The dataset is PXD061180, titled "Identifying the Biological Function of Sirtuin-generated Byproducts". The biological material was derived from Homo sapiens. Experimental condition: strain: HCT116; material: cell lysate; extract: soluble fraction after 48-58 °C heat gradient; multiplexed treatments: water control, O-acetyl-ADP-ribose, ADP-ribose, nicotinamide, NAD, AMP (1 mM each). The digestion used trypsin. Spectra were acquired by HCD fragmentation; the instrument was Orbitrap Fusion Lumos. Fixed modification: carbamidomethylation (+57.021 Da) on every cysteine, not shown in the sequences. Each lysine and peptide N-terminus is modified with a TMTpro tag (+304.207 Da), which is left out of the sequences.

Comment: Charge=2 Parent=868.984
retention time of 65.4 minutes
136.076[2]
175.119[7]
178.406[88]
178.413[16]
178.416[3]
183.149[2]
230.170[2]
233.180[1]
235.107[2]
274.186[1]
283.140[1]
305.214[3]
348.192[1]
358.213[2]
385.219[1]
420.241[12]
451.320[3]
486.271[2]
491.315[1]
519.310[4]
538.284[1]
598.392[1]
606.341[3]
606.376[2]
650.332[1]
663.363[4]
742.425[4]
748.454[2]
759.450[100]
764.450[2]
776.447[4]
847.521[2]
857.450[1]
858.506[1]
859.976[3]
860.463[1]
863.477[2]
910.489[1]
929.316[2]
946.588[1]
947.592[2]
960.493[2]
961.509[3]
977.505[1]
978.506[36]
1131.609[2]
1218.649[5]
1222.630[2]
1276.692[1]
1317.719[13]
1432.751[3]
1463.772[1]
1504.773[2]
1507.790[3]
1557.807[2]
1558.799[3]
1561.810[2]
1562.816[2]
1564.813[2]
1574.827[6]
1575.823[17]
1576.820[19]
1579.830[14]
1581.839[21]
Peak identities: 175.12 y1 +R; 274.19 y2 +V; 759.45 y6; 961.51 y8 +SD; 1131.61 y10 +GI; 1218.65 y11 +S; 1317.72 y12 +V; 420.24 b1 +D; 519.31 b2 +V; 606.34 b3 +S; 663.36 b4 +G; 776.45 b5 +I; 863.48 b6 +S; 978.51 b7 +D; 1222.63 b9 +PF; 1463.77 b11 +LQ; 385.22 y3-NH3; 742.43 y6-NH3; 857.45 y7-NH3; 960.49 b7-H2O; 491.32 a2; 748.45 a5; 859.98 p-H2O(2+); 860.46 p-NH3(2+); 358.21 internal PFL; 486.27 internal PFLQ; 305.21 intact tag
Interpretation: DVSGISDPFLQVR
How sure: good, 90%
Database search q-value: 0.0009; Source protein: AP-1 complex subunit gamma-1 (AP1G1, O43747); Position in protein: 236-248; Taxon: Homo sapiens; Termini: one end was not made by the enzyme